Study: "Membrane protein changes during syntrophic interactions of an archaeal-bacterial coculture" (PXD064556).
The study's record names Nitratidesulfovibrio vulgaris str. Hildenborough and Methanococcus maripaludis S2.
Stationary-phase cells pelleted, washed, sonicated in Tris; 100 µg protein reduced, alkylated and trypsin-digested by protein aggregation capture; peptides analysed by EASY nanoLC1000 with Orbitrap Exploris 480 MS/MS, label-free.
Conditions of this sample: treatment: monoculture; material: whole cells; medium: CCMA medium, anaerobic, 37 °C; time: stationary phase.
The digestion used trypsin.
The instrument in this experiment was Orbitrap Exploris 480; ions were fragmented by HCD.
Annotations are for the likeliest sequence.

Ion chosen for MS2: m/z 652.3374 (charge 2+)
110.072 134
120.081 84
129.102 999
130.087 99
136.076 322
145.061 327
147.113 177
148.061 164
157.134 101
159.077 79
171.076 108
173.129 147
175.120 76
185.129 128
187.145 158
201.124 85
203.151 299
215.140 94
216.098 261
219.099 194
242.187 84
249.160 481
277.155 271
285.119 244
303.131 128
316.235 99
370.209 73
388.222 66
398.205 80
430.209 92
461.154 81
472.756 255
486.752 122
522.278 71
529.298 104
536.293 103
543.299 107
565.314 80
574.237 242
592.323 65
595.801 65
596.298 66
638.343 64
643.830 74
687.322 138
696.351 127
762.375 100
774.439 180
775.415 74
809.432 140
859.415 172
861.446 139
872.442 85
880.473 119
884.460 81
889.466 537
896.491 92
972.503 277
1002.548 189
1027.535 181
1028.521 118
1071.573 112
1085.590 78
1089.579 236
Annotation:
- y1, 148.06
- y2, 219.10
- y8, 896.49
- y9, 1027.54
- y10^2, 595.80
- b2, 277.16
- b4, 536.29
- b7, 859.42
- b7^2, 430.21
- b8, 972.50
- b8^2, 486.75
- b9, 1085.59
- b9^2, 543.30
- a2, 249.16
- precursor-NH3^2, 643.83
- imm H, 110.07
- imm Y, 136.08
- y10^2+i, 596.30
Best candidate: LYMKEHGILAE
Match confidence: 90%
Other possibilities: none close
PTMs: none
Monoisotopic mass: 1302.6642 Da
Precursor mass error: -3.0 ppm
Bonds covered: 8 of 10
Protein match: Large ribosomal subunit protein eL19 (rpl19e, Q6LXD5)
Location: 139-149
Neutral mass: 1302.660 Da